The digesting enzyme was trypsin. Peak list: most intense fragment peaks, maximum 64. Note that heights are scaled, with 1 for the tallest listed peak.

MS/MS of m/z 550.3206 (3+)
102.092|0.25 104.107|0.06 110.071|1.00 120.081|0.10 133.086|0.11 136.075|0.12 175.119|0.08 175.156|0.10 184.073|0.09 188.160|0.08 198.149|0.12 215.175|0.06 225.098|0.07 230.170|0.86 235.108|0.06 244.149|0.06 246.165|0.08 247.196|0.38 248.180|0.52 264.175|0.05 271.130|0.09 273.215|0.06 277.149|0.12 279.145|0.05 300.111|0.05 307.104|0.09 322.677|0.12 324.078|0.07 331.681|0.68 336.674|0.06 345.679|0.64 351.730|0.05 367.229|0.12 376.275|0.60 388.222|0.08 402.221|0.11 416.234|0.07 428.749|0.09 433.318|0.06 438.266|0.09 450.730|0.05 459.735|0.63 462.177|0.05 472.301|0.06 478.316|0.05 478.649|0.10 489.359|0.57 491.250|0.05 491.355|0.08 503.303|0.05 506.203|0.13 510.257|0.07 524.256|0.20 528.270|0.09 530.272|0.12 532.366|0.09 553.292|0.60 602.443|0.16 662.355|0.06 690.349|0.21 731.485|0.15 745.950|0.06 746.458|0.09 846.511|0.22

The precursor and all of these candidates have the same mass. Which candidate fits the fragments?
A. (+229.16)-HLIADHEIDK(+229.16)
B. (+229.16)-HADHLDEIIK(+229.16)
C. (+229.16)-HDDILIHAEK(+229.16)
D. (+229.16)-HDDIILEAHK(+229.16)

Pick B, (+229.16)-HADHLDEIIK(+229.16). The counts of b and y ions that match are 2 for A, 14 for B, 2 for C and 2 for D.

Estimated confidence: 99%
Annotation: 376.275 [y1 +K(+229.16)]; 489.359 [y2 +I]; 602.443 [y3 +I]; 731.485 [y4 +E]; 846.511 [y5 +D]; 367.229 [b1 +(+229.16)-H]; 438.266 [b2 +A]; 553.292 [b3 +D]; 277.149 [b3^2+]; 690.349 [b4 +H]; 345.679 [b4^2+]; 402.221 [b5^2+ +L]; 459.735 [b6^2+ +D]; 524.256 [b7^2+ +E]; 336.674 [b4-H2O^2+]; 450.730 [b6-H2O^2+]; 662.355 [a4]; 110.071 [Imm-H]; 230.170 [intact tag]